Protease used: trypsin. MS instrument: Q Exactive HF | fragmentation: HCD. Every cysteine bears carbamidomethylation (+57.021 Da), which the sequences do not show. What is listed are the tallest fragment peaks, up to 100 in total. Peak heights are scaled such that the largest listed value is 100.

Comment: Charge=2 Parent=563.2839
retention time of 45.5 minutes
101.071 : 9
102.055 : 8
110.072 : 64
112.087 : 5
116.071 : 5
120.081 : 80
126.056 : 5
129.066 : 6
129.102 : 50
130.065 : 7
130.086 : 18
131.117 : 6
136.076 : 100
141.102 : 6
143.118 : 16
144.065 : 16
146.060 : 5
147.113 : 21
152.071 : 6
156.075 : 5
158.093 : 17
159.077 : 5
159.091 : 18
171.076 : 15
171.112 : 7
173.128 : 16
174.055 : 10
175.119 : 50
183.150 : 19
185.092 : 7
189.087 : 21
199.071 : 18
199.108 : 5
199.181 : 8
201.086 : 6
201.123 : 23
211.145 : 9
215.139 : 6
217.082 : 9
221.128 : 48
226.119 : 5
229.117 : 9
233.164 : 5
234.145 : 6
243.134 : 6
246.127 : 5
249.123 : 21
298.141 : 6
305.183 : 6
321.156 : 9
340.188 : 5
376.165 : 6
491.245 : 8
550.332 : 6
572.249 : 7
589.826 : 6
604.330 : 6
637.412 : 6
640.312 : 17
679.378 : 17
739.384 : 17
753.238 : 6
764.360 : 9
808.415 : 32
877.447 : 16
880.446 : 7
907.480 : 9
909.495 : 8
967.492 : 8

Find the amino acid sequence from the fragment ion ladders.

Neutral mass 1124.553 Da (precursor m/z 563.2839, 2+).

y fragments, read from the C-terminus, starting with one water and one proton (19.018):
y1 147.113: +128.095 = K
y2 234.145: +87.032 = S
y3 305.183: +71.038 = A
y ion 491.245: +186.062 = possibly W, or A + D, or E + G
y ion 604.330: +113.085 = L/I
y ion 764.360: +160.030 = C(+57.02)
y ion 877.447: +113.087 = L/I
Last y ion to whole peptide (MH+): 248.11 = possibly F + T

Together the steps give [248.11 Da]LCL[186.062 Da]ASK, with each open stretch written as its mass. L is written for L/I.

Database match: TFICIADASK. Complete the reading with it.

- TF: calculated 248.116, observed 248.11
- AD: calculated 186.064, observed 186.062
Calculated mass 1124.554 Da; observed 1124.553 Da.

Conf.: secure
Fragment matches:
| m/z | ion |
|---|---|
| 120.081 | immonium F |
| 129.102 | y1-H2O |
| 221.128 | a2 |
| 147.113 | y1 |
| 249.123 | b2 |
| 130.086 | y1-NH3 |
| 877.447 | y8 |
| 764.360 | y7 |
| 491.245 | y5 |
| 234.145 | y2 |
| 604.330 | y6 |
| 305.183 | y3 |
| 246.127 | y5++ |